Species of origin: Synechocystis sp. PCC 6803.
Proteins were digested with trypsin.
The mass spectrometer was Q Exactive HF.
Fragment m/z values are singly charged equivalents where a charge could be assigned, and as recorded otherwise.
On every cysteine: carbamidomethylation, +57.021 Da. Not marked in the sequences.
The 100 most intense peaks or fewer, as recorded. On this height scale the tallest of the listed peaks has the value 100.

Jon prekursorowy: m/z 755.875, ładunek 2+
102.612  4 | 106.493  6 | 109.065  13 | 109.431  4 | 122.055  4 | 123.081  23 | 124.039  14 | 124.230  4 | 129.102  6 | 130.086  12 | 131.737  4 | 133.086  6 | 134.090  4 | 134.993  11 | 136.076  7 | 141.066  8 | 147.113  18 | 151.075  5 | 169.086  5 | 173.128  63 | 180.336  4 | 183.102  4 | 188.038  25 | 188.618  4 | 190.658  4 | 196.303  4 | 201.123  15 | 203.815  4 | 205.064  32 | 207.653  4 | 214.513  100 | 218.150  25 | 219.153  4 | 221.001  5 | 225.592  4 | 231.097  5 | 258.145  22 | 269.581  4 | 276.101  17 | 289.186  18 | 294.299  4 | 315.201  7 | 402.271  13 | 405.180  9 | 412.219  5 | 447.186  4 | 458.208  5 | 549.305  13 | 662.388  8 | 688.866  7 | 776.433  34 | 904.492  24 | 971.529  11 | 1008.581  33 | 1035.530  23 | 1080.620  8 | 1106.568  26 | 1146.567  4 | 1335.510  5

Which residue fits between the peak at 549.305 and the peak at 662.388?
Difference 113.083, in line with leucine or isoleucine (L/I) (residue mass 113.084).

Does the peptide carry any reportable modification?
Yes. On the peptide: oxidation on M4 and oxidation on M10.

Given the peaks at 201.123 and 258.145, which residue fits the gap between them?
The spacing comes out at 57.022. That corresponds to glycine (G), residue mass 57.021.

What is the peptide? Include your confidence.
* SIGM(ox)AMQNLM(ox)LAAK 0.99

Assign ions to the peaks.
ion	m/z
a2	173.128
y7	776.433
internal GM(ox)	205.064
y10	1106.568
y2	218.150
y8	904.492
y9	1035.530
b3	258.145
y1	147.113
y3	289.186
internal GM(ox)A	276.101
b2	201.123
y4	402.271
y5	549.305
y1-NH3	130.086
y9-CH4SO	971.529
b4	405.180
y6	662.388
y1-H2O	129.102
b5-H2O	458.208
b5-CH4SO	412.219
y2 iso1	219.153

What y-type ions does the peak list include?
y1, y2, y3, y4, y5, y6, y7, y8, y9 and y10.

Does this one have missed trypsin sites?
No missed sites.

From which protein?
Protein DrgA (drgA, Q55233), residues 127 to 140.

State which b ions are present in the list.
b2, b3 and b4.